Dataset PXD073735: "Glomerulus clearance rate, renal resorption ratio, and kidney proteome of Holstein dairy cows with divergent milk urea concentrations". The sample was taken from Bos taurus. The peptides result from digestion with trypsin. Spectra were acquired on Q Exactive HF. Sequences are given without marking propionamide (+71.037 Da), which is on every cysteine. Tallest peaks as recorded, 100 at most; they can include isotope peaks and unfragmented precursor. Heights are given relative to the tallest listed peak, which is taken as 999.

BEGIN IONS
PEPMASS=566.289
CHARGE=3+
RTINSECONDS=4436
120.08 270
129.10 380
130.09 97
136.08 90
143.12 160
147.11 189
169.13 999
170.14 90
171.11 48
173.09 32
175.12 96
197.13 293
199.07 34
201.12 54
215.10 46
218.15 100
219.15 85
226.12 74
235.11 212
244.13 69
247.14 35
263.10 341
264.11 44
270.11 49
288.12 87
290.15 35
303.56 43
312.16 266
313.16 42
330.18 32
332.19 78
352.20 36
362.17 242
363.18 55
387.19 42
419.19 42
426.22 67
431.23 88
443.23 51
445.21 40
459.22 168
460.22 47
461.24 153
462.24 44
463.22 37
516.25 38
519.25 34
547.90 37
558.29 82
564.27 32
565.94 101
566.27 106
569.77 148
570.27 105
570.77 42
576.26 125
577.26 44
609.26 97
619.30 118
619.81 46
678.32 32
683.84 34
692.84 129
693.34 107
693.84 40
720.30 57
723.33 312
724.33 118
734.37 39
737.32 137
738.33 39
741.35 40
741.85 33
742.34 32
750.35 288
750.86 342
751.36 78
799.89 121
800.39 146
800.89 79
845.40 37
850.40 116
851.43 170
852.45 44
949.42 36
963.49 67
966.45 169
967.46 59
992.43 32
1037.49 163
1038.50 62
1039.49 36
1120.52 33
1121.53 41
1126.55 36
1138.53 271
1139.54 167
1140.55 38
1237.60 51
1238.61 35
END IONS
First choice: AVDTALYILQW(+3.99)EDR
Estimated confidence: low, 40%
Other candidates: nothing close
Measured neutral mass: 1695.845 Da
Matched peaks:
| m/z | ion |
|---|---|
| 143.12 | a(2) |
| 737.32 | y(5) |
| 850.40 | y(6) |
| 609.26 | y(4) |
| 175.12 | y(1) |
| 136.08 | imm(Y) |
| 963.49 | y(7) |
| 720.30 | y(5)-NH3 |
| 171.11 | b(2) |
| 387.19 | b(4) |
| 419.19 | y(3) |
| 734.37 | b(7) |
| 738.33 | y(5) isotope |
| 1126.55 | y(8) |
| 290.15 | y(2) |